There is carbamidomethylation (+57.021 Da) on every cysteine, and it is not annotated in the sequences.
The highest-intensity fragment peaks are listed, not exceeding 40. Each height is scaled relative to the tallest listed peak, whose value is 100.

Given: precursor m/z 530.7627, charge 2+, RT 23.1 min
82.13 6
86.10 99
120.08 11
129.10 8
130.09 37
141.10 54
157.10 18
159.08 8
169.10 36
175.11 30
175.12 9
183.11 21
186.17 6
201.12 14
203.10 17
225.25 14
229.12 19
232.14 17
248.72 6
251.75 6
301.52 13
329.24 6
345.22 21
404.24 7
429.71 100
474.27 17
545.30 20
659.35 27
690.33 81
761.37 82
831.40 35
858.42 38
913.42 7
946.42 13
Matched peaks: 429.71 = y8++; 761.37 = y7; 690.33 = y6; 858.42 = y8; 175.11 = a2; 203.10 = b2
Candidate: TTPAGGNTWR 90%
Calculated mass: 1059.5098 Da | Mass error: +1.0 ppm | Share of listed intensity explained: 38% | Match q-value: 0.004 | Precursor neutral mass: 1059.511 Da | Stretches of unproven order: G5-R10

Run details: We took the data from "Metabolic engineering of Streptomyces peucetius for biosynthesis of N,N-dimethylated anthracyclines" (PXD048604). Source species: Streptomyces peucetius subsp. caesius. The protease here was trypsin. The fragmentation method was HCD, and the measurements were made on Q Exactive HF.